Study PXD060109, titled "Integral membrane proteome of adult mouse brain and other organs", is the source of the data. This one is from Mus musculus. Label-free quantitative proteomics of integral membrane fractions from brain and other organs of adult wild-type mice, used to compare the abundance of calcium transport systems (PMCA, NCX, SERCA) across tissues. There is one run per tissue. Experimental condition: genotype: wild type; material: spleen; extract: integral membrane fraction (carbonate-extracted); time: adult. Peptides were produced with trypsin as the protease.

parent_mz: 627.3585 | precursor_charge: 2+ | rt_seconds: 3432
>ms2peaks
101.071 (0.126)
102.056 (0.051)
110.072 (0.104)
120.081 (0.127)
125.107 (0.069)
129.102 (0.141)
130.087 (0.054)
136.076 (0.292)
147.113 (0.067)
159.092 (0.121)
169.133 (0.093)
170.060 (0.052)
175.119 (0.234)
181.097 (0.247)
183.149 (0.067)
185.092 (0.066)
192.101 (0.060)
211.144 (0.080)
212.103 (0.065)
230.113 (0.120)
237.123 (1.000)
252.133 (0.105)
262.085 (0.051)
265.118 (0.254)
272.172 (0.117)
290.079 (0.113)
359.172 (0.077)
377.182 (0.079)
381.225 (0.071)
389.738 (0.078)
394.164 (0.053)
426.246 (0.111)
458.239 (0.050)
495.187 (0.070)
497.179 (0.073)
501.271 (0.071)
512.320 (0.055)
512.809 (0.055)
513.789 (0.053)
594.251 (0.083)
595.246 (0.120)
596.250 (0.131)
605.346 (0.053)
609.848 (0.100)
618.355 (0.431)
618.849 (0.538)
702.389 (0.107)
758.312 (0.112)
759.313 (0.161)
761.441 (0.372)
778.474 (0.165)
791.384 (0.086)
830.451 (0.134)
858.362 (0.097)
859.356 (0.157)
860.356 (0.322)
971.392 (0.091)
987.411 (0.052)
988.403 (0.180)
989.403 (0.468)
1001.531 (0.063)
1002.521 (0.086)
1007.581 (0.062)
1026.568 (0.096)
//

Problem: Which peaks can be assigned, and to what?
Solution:
175.12	y1+
272.17	y2+
426.25	y4+
778.47	y7+
389.74	y7++
512.81	y9++
230.11	b2+
377.18	b3+
761.44	y7-NH3+
381.23	y7-NH3++
1007.58	y9-NH3+
212.10	b2-H2O+
359.17	b3-H2O+
458.24	b4-H2O+
101.07	a1+
618.36	p-H2O++
618.85	p-NH3++
252.13	int(PGP)
120.08	imm(F)

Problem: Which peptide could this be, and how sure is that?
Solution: QTFVPVRPGPR (prob. 99%)

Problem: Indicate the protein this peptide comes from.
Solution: Protein-glutamine gamma-glutamyltransferase K (Tgm1, Q9JLF6), residues 753 to 763.

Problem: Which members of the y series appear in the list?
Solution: y1, y2, y4, y7 and y9.